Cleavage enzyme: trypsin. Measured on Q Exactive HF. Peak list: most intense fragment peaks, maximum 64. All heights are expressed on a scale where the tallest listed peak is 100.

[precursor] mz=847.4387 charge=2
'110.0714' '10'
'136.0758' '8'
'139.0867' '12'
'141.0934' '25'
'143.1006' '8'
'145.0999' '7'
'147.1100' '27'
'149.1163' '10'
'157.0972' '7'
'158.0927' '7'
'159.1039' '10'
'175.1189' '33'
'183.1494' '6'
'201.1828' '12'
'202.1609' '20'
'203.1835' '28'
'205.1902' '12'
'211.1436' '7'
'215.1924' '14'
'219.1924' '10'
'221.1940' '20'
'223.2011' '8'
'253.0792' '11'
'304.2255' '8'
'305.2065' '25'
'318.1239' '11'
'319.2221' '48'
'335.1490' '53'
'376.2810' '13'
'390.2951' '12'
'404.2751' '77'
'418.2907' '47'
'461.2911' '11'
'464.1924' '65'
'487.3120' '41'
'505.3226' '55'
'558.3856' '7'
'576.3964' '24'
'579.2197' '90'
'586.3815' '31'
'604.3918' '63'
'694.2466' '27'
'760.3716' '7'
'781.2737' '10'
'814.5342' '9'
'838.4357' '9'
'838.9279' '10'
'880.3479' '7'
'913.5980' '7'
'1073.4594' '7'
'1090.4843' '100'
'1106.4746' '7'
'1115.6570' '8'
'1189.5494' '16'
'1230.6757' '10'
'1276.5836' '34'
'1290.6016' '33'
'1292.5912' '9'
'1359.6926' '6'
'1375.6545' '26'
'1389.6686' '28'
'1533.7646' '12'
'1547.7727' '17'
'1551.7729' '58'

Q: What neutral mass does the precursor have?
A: Evaluating 2 × (m/z − 1.00728) gives 1692.863 Da.

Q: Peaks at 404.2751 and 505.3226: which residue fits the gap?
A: Delta = 101.0475; match: threonine (T) (residue mass 101.0477).

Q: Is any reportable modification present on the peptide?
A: Yes, the peptide has an iTRAQ 8-plex tag on the N-terminus and carbamidomethylation on C11.

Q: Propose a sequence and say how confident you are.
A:
* (itraq8)-VTVPIVSDDEC(cam)R 99%

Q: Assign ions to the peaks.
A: 158.0927 y(1)-17; 175.1189 y(1); 183.1494 internal PI-28; 211.1436 internal PI; 318.1239 y(2)-17; 335.1490 y(2); 376.2810 a(1); 404.2751 b(1); 464.1924 y(3); 487.3120 b(2)-18; 505.3226 b(2); 576.3964 a(3); 579.2197 y(4); 586.3815 b(3)-18; 604.3918 b(3); 694.2466 y(5); 781.2737 y(6); 814.5342 b(5); 838.4357 parent-18^2; 838.9279 parent-17^2; 880.3479 y(7); 913.5980 b(6); 1073.4594 y(9)-17; 1090.4843 y(9); 1115.6570 b(8); 1189.5494 y(10); 1230.6757 b(9); 1290.6016 y(11)

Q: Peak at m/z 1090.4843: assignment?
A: What appears at m/z 1090.4843 is y(9), namely the last 9 residues (PIVSDDECR), charge 1+.

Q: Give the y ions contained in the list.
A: y1, y2, y3, y4, y5, y6, y7, y9, y10 and y11.